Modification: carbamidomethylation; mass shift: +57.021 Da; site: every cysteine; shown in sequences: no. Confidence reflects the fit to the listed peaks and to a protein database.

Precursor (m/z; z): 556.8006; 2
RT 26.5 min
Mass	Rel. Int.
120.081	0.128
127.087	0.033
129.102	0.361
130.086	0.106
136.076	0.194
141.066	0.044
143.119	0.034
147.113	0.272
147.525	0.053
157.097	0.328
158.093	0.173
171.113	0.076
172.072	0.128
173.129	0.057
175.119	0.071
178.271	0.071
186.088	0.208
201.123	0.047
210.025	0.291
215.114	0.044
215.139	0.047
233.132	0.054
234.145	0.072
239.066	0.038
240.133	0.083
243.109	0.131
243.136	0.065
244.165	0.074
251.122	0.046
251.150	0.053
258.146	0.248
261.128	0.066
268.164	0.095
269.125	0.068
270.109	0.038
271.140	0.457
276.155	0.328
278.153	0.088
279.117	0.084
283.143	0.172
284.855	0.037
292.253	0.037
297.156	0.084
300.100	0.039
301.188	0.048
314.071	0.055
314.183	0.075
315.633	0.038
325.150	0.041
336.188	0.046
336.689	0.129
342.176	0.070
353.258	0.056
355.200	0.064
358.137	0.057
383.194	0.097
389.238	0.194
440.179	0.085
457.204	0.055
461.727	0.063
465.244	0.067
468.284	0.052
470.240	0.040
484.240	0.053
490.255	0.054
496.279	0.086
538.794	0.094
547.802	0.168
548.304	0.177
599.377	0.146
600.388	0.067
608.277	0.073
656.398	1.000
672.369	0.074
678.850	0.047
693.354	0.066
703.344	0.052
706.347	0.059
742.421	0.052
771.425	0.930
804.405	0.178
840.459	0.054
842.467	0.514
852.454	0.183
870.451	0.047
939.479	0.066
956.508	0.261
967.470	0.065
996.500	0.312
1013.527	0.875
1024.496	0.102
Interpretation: VGNADGPLIEK 0.99
Modified residues: none
Formula: C48H81N13O17
Theoretical neutral mass: 1111.5873 Da
Precursor error: -0.6 ppm
Share of listed intensity explained: 63%
Backbone bonds with an ion: 9 of 10
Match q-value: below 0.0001
Protein match: Cubilin (Cubn, Q9JLB4)
Position in protein: 2637-2647
Protein's organism: Mus musculus
Order not shown by the fragments: P7-L8
Annotated peaks: 129.102 a2; 130.086 y1-NH3; 147.113 y1; 157.097 b2; 158.093 int. NA-CO; 172.072 int. GN; 186.088 int. NA; 215.139 int. IE-CO; 243.109 int. GNA; 243.136 int. IE; 258.146 y2-H2O; 268.164 int. GPL; 270.109 int. DGP; 271.140 b3; 276.155 y2; 314.183 a4; 325.150 b4-NH3; 342.176 b4; 358.137 int. GNAD; 383.194 int. DGPL; 389.238 y3; 440.179 b5-NH3; 457.204 b5; 470.240 y9-NH3^2+; 599.377 y5; 656.398 y6; 706.347 b8-H2O; 771.425 y7; 842.467 y8; 939.479 y9-NH3; 956.508 y9; 996.500 y10-NH3; 1013.527 y10

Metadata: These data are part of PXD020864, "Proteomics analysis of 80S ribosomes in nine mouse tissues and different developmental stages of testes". Source organism: Mus musculus. Sample conditions: material: kidney; time: adult; extract: 80S ribosome (monosome) proteins. The digesting enzyme was trypsin. The instrument was Orbitrap Fusion Lumos, and the fragmentation method was HCD.